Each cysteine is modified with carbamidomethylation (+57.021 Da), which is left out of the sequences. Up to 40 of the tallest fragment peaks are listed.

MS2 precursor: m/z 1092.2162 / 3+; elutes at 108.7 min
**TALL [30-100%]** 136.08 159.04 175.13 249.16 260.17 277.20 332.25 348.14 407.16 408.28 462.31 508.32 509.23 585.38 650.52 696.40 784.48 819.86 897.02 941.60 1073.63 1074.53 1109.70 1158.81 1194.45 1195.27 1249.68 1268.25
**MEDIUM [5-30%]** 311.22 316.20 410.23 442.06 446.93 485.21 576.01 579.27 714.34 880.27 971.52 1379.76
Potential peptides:
- YLMFSVFAVAPGELGEDRADVIDEAATFLK	highly likely, 90%
PTMs: none
Precursor error: +0.0 ppm
Explained intensity: 37%
Cleavages seen: 10 of 29
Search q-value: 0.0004
From protein: Coproheme decarboxylase (chdC, A0QW25)
Position in protein: 15-44
Species: Mycolicibacterium smegmatis
Peak assignments:
y2 260.17
y3 407.16
y4 508.32
y5 579.27
y6 650.52
y20(2+) 1073.63
y22(2+) 1158.81
y23(2+) 1194.45
b2 277.20
b3 408.28
a2 249.16
imm(Y) 136.08

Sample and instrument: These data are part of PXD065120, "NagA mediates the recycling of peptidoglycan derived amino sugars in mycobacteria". Sample source (organism): Mycolicibacterium smegmatis. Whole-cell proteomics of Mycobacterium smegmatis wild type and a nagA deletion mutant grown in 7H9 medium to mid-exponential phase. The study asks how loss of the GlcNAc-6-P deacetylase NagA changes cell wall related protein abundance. The sample: material: whole cells; medium: Middlebrook 7H9; time: mid-exponential phase (OD600 0.8); genotype: wild type. Enzyme: trypsin. Source instrument: Orbitrap Fusion. Fragment tolerance: 0.5 m/z.